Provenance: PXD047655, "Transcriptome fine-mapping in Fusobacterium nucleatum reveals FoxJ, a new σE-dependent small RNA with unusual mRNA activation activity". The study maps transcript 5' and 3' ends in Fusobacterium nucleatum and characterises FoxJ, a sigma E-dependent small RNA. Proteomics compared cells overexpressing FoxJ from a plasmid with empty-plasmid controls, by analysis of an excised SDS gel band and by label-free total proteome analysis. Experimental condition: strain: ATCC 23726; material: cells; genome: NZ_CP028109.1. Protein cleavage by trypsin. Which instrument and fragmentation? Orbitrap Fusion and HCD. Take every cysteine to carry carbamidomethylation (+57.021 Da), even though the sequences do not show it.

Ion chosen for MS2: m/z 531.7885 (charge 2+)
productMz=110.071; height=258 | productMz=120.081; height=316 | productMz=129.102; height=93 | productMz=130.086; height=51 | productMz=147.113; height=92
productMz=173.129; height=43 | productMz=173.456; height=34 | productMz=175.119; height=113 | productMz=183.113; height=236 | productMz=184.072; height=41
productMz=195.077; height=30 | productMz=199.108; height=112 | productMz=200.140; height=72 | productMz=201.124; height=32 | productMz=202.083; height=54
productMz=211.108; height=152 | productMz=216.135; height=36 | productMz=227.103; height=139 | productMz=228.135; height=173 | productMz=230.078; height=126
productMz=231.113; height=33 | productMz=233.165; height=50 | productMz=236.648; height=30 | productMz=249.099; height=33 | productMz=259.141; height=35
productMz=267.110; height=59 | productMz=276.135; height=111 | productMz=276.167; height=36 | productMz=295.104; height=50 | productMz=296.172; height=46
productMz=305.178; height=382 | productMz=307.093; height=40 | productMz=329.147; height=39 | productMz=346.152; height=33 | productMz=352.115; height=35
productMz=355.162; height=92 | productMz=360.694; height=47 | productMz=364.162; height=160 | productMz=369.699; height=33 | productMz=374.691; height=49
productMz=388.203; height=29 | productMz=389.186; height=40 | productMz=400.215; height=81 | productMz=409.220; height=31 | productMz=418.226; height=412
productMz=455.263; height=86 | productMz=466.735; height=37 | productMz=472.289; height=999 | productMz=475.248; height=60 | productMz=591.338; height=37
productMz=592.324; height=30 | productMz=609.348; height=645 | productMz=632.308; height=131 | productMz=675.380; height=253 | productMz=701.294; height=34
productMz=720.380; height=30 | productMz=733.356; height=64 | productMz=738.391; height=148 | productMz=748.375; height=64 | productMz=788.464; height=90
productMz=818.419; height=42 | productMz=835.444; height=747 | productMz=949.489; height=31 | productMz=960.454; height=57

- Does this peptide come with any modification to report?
  None.

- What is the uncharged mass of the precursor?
  M = (m/z − 1.00728) × 2 = 1061.562 Da.

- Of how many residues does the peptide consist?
  It contains 9 residues.

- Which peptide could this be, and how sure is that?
  LNPEHPVTR
ID confidence: confident
Alternative assignments: none in contention

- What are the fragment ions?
  110.071 = immonium H | 173.129 = internal VT-CO | 175.119 = y1 | 183.113 = internal VT-H2O | 199.108 = internal PE-CO | 200.140 = a2 | 201.124 = internal VT | 211.108 = b2-NH3 | 227.103 = internal PE | 228.135 = b2 | 236.648 = y4++ | 249.099 = internal EH-H2O | 259.141 = y2-NH3 | 267.110 = internal EH | 276.167 = y2 | 296.172 = y5-H2O++ | 305.178 = y5++ | 346.152 = internal PEH-H2O | 360.694 = y6-H2O++ | 364.162 = internal PEH | 369.699 = y6++ | 409.220 = y7-H2O++ | 418.226 = y7++ | 455.263 = y4-NH3 | 466.735 = y8-NH3++ | 472.289 = y4 | 475.248 = y8++ | 591.338 = y5-H2O | 592.324 = y5-NH3 | 609.348 = y5 | 720.380 = y6-H2O | 738.391 = y6 | 818.419 = y7-NH3 | 835.444 = y7 | 949.489 = y8

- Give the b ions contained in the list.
  b2.

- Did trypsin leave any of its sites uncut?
  No.

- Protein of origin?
  Pyruvate synthase (nifJ, D5RDA3), residues 210 to 218.